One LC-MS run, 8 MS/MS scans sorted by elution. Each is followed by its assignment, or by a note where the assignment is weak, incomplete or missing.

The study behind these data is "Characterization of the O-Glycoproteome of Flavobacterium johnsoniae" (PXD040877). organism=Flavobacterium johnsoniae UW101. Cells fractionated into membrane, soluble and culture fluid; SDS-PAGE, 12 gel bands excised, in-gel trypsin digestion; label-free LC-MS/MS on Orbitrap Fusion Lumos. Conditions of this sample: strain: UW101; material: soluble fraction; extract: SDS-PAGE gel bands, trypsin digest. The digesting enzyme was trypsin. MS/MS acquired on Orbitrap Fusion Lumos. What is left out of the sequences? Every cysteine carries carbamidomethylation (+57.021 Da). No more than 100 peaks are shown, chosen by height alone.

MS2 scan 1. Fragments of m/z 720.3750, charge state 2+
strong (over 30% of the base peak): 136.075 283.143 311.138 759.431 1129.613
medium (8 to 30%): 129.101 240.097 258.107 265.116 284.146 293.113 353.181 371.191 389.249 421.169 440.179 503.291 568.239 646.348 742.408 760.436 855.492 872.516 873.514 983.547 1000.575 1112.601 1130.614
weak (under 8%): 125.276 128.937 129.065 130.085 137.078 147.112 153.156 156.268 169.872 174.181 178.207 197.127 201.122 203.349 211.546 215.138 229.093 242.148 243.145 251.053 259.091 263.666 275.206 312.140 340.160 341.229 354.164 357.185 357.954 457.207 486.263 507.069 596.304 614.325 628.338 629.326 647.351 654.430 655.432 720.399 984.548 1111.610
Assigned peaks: y1 +K 147.112, y2 +K 275.206, y3 +N 389.249, y4 +N 503.291, y5 +E[+14.0157] 646.348, y6 +L 759.431, y7 +I 872.516, y8 +Q 1000.575, y9 +E 1129.613, b2 +FY 311.138, b3 +E 440.179, b4 +Q 568.239, y1-H2O 129.101, y1-NH3 130.085, y4-NH3 486.263, y5-H2O 628.338, y5-NH3 629.326, y6-NH3 742.408, y7-NH3 855.492, y8-NH3 983.547, y9-H2O 1111.610, a2 283.143, internal NN 229.093, internal EQ-H2O 240.097, internal QI 242.148, internal NK 243.145, internal EQ 258.107, internal YE-CO 265.116, internal YE 293.113, internal EQI-H2O 353.181, internal NNK 357.185, internal EQI 371.191, internal YEQ 421.169, imm. Y 136.075, imm. Y 13C 137.078, a2 13C 284.146, b2 13C 312.140, y5 13C 647.351, y6 13C 760.436, y7 13C 873.514, y8-NH3 13C 984.548, y9 13C 1130.614
Top hit: FYEQILE[+14.0157]NNKK - fairly high, 90%
Source protein: Carbonic anhydrase 2 (Fjoh_4763, A5FAL3)
Neutral mass: 1438.735 Da

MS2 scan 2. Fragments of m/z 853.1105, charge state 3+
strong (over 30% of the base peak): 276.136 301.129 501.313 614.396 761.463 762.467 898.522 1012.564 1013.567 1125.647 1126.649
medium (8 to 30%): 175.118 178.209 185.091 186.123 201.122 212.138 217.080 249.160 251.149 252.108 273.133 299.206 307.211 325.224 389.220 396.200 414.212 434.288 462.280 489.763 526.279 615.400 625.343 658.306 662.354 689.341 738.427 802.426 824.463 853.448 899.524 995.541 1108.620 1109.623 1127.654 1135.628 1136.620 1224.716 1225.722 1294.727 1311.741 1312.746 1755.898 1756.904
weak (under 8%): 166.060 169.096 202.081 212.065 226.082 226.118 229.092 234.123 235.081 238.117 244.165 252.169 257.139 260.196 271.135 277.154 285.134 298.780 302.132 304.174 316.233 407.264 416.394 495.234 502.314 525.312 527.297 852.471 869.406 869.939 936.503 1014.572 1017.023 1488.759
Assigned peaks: y2 +IR[+28.0313] 316.233, y4 +GQ 501.313, y5 +L 614.396, y6 +F 761.463, y7 +H 898.522, y8 +N 1012.564, y9 +L 1125.647, y10 +V 1224.716, y11 +S 1311.741, y15 1755.898, b2 +M[+15.9949]K 276.136, b3 +I 389.220, b4 +H 526.279, b5 +Y 689.341, b6 +I 802.426, y1-NH3 186.123, y2-NH3 299.206, y8-NH3 995.541, y9-NH3 1108.620, y11-NH3 1294.727, y15-NH3^2 869.939, b2-CH4SO 212.138, b3-CH4SO 325.224, b4-CH4SO 462.280, b5-CH4SO 625.343, b6-CH4SO 738.427, b11-H2O^2 658.306, internal IS 201.122, internal NS 202.081, internal SE 217.080, internal NN 229.092, internal YI-CO 249.160, internal IH 251.149, internal NH 252.108, internal HF-CO 257.139, internal HY-CO 273.133, internal YI 277.154, internal HF 285.134, internal HY 301.129, internal IHY 414.212, internal IHYI 527.297, internal HY 13C 302.132, y4 13C 502.314, y5 13C 615.400, y6 13C 762.467, y7 13C 899.524, y8 13C 1013.567, y8 13C2 1014.572, y9-NH3 13C 1109.623, y9 13C 1126.649, y9 13C2 1127.654, y10 13C 1225.722, y11 13C 1312.746, y15 13C 1756.904
Top hit: M[+15.9949]KIHYISENNSVLNHFLGQIR[+28.0313] - medium, 80%
Neutral mass: 2556.310 Da

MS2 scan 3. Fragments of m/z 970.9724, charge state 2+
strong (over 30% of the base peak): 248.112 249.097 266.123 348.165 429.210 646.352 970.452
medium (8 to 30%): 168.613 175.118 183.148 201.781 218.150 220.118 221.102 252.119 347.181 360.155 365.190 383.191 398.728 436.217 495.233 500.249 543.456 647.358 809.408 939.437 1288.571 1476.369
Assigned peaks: y2 +AK 218.150, y3 +W[+31.9898] 436.217, y5 +PL 646.352, y6 +Y 809.408, b2 +QH 266.123, b3 +V 365.190, b2-H2O 248.112, b2-NH3 249.097, b3-H2O 347.181, b3-NH3 348.165, b4-NH3 495.233, internal PLW[+31.9898] 429.210, internal PLW[+31.9898]A 500.249, y5 13C 647.358
Top hit: QHVFEAATTFYPLW[+31.9898]AK - low, 40%
Neutral mass: 1939.930 Da

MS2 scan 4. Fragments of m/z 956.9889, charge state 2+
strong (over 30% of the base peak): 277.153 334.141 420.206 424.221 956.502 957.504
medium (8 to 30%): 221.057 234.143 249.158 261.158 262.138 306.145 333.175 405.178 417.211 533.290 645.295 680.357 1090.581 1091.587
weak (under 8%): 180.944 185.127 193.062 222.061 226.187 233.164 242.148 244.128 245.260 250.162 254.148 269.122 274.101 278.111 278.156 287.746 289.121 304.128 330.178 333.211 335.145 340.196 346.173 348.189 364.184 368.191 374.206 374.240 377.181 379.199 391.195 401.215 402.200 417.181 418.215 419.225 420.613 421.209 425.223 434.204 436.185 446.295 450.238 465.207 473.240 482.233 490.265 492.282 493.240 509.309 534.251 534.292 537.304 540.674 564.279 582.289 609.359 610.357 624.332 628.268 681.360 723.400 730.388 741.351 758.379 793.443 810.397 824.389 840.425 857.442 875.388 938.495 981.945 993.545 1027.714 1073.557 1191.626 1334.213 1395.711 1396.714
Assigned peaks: y2 +SK 234.143, y3 +V 333.211, y4 +I 446.295, y5 +Y 609.359, y6 +N 723.400, y10 1090.581, y11 +T 1191.626, y13 +GF 1395.711, b2 +M[+31.9898]G 221.057, b3 +L 334.141, b4 +A 405.178, y10-NH3 1073.557, a2 193.062, a3 306.145, a4 377.181, internal GLA 242.148, internal PGN 269.122, internal FTP 346.173, internal PGNV 368.191, internal NYI 391.195, internal LGFT 419.225, internal PGNVN 482.233, internal VNYI 490.265, internal PGNVNY 645.295, b2 13C 222.061, b3 13C 335.145, y5 13C 610.357, y10 13C 1091.587, y13 13C 1396.714
Top hit: M[+31.9898]GLALGFTPGNVNYIVSK - fairly high, 85%
Source protein: Co-chaperone DjlA N-terminal domain-containing protein (Fjoh_0532, A5FMJ4)
Neutral mass: 1911.963 Da

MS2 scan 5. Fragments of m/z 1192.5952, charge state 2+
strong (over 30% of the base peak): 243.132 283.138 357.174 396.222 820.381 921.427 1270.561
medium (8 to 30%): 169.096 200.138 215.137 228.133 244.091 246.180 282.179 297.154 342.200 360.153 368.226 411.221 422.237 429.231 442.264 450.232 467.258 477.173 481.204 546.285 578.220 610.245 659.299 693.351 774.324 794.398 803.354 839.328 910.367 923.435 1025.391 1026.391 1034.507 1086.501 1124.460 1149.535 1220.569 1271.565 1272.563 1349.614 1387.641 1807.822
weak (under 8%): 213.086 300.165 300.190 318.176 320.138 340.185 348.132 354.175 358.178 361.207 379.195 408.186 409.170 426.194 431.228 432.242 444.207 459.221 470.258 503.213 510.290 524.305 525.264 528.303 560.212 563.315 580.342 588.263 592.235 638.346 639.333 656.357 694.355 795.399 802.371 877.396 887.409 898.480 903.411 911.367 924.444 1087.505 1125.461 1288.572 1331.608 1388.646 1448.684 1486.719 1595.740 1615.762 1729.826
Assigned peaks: y2 +VK 246.180, y3 +D 361.207, y4 +A 432.242, y5 +N 546.285, y6 +F 693.351, y7 +T 794.398, y8 +E 923.435, y9 +Y 1086.501, y10 +W[+15.9949] 1288.572, y11 +V 1387.641, y12 +V 1486.719, y13 +E 1615.762, b2 +LE 243.132, b3 +N 357.174, b4 +I 470.258, b6 +SV 656.357, b8 +LE 898.480, y10-H2O 1270.561, b6-H2O 638.346, b6-NH3 639.333, a2 215.137, a4 442.264, internal ISV-H2O 282.179, internal ISV 300.190, internal VLE 342.200, internal SVLE 429.231, internal ENIS 444.207, b3 13C 358.178, y6 13C 694.355, y7 13C 795.399, y8 13C 924.444, y9 13C 1087.505, y10-H2O 13C 1271.565, y10-H2O 13C2 1272.563, y11 13C 1388.646
Top hit: LENISVLEVVW[+15.9949]YETFNADVK - fairly high, 90%
Source protein: Uncharacterized protein (Fjoh_2897, A5FFV3)
Neutral mass: 2383.176 Da

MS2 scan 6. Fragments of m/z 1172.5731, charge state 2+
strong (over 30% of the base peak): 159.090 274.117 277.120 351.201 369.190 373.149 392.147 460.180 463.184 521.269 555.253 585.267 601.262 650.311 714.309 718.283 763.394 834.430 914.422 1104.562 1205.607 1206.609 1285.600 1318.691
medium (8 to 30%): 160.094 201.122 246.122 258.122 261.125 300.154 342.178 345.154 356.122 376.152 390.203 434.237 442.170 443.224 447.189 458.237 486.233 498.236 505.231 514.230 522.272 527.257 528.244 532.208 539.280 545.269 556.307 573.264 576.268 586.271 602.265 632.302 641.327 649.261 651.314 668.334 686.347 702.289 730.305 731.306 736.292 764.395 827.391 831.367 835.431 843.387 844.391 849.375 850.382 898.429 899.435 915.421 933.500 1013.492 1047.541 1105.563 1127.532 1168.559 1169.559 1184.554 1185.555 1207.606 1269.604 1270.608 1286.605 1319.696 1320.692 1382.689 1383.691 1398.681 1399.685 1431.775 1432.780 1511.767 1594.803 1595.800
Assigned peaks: y3 +GFK 351.201, y4 +M[+31.9898] 514.230, y5 +S 601.262, y6 +E 730.305, y7 +L 843.387, y8 +A 914.422, y9 +V 1013.492, y10 +N 1127.532, y11 +G 1184.554, y12 +T 1285.600, y13 +L 1398.681, y14 +I 1511.767, b2 +IS 201.122, b4 +WA 458.237, b5 +D 573.264, b6 +L 686.347, y15-CH4SO 1594.803, b3-H2O 369.190, b5-H2O 555.253, b6-H2O 668.334, a5 545.269, internal ADL 300.154, internal SWA 345.154, internal WAD 373.149, internal DLM[+15.9949] 376.152, internal ADLM[+15.9949] 447.189, internal SWAD 460.180, internal WADL 486.233, imm. W 159.090, imm. W 13C 160.094, y5 13C 602.265, y6 13C 731.306, y7 13C 844.391, y8 13C 915.421, y11 13C 1185.555, y12 13C 1286.605, y13 13C 1399.685, y15-CH4SO 13C 1595.800
Top hit: ISWADLM[+15.9949]ILTGNVALESM[+31.9898]GFK - fairly high, 90%
Source protein: Catalase-peroxidase (katG, A5FD11)
Neutral mass: 2343.132 Da

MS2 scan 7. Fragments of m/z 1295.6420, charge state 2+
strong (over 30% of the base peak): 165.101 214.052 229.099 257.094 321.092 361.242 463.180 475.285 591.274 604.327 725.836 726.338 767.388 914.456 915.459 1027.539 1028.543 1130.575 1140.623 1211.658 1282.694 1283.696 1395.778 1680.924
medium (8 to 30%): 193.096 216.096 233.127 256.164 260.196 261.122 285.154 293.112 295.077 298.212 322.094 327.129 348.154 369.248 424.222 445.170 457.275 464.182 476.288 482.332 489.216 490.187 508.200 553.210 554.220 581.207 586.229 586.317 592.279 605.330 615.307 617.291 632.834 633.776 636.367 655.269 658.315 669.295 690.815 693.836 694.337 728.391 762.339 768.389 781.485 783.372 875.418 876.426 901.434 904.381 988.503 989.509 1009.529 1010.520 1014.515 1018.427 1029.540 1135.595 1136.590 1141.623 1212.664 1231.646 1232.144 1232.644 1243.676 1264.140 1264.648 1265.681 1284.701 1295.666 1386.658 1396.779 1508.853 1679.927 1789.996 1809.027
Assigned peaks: y2 +LK 260.196, y3 +T 361.242, y4 +N 475.285, y5 +E 604.327, y6 +Y 767.388, y7 +F 914.456, y8 +L 1027.539, y9 +I 1140.623, y10 +A 1211.658, y11 +A 1282.694, y12 +I 1395.778, y13 +L 1508.853, y15 +GN 1679.927, y20^2 1135.595, b2 +[+42.0106]-M[+15.9949]M 321.092, b4 +PY 581.207, b13^2 725.836, y4-H2O 457.275, y5-H2O 586.317, y8-H2O 1009.529, y8-NH3 1010.520, y11-NH3 1265.681, y16-H2O 1789.996, b2-CH4SO 257.094, b8-CH4SO 904.381, b9-CH4SO 1018.427, b13-CH4SO 1386.658, a4 553.210, internal NT 216.096, internal MP 229.099, internal PY-CO 233.127, internal IAA 256.164, internal PY 261.122, internal GNL 285.154, internal YE 293.112, internal LIA 298.212, internal PYS 348.154, internal LIAA 369.248, internal LFY 424.222, internal PYSD 463.180, internal YENT 508.200, internal FYEN 554.220, internal PYSDK 591.274, b2 13C 322.094, internal PYSD 13C 464.182, y4 13C 476.288, internal PYSDK 13C 592.279, y5 13C 605.330, b13^2 13C 726.338, y6 13C 768.389, y7 13C 915.459, y8 13C 1028.543, y8 13C2 1029.540, y9 13C 1141.623, y10 13C 1212.664, y11 13C 1283.696, y11 13C2 1284.701, y12 13C 1396.779, y15 13C 1680.924
Top hit: [+42.0106]-M[+15.9949]MPYSDKGNLIAAILFYENTLK - low, 60%; [+42.0106]-MM[+15.9949]PYSDKGNLIAAILFYENTLK - very low, 25%
The peaks do not settle the modification site.
Neutral mass: 2589.269 Da

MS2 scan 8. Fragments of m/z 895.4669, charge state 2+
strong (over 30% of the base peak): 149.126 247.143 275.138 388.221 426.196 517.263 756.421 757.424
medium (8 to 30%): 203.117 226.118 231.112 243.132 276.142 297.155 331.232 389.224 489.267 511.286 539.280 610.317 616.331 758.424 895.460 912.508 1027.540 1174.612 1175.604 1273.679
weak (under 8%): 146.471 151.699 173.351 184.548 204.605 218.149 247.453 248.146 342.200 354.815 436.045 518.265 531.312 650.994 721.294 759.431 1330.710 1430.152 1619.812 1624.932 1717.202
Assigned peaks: y2 +AK 218.149, y3 +I 331.232, y5 +AE 531.312, y7 +PQ 756.421, y9 +GV 912.508, y10 +D 1027.540, y11 +F 1174.612, y12 +V 1273.679, b2 +[+26.0157]-TF 275.138, b3 +L 388.221, b4 +E 517.263, b5 +V 616.331, a2 247.143, a4 489.267, internal PQ 226.118, internal LE 243.132, internal PQA 297.155, internal LEV 342.200, internal PQAE 426.196, internal PQAEI 539.280, internal PQAEIA 610.317, a2 13C 248.146, b2 13C 276.142, b3 13C 389.224, b4 13C 518.265, y7 13C 757.424, y7 13C2 758.424, y7 13C3 759.431
Top hit: [+26.0157]-TFLEVFDGVPQAEIAK - fairly high, 90%
Source protein: Tyrosine--tRNA ligase (tyrS, A5FMI1)
Neutral mass: 1788.919 Da